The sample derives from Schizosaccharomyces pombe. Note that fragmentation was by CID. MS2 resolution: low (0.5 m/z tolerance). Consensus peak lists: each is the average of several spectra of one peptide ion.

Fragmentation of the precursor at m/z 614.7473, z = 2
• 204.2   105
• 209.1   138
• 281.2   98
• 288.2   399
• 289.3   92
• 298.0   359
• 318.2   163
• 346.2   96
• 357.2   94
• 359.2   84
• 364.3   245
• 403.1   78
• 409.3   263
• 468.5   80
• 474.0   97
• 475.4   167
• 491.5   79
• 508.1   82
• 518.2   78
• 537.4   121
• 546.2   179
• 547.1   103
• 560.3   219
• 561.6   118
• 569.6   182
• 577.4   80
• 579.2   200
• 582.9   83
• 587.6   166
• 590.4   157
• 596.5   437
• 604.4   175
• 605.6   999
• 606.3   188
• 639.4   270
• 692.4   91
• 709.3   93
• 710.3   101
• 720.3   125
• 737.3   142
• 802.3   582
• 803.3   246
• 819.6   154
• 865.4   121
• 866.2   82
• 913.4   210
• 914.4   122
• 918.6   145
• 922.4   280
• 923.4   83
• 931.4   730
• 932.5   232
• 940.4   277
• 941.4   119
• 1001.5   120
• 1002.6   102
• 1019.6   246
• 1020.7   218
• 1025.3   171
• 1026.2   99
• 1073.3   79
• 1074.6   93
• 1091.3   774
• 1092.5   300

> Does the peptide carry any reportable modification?
Yes. Present: carbamidomethylation on C2 and carbamidomethylation on C7.

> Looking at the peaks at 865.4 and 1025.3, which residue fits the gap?
Subtraction gives 159.9, which matches the residue mass of cysteine (C) with carbamidomethylation (160.0).

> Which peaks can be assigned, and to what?
204.2	y2 +GK
364.3	y3 +C(+57.02)
639.4	y5 +FQ
802.3	y6 +Y
931.4	y7 +E
1091.3	y8 +C(+57.02)
546.2	y8++
298.0	b2 +HC(+57.02)
737.3	b5 +EYF
865.4	b6 +Q
1025.3	b7 +C(+57.02)
346.2	y3-H2O
1073.3	y8-H2O
605.6	precursor-H2O++
803.3	y6 M+1
932.5	y7 M+1
1026.2	b7 M+1
1092.5	y8 M+1

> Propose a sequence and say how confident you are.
{"HC(+57.02)EYFQC(+57.02)GK": "very high, 99%"}

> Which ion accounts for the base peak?
The annotation at m/z 605.6 is precursor-H2O++, which stands for the whole peptide after loss of water.

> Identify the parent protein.
1,3-beta-glucan synthase component bgs4 (bgs4, O74475), residues 1298 to 1306.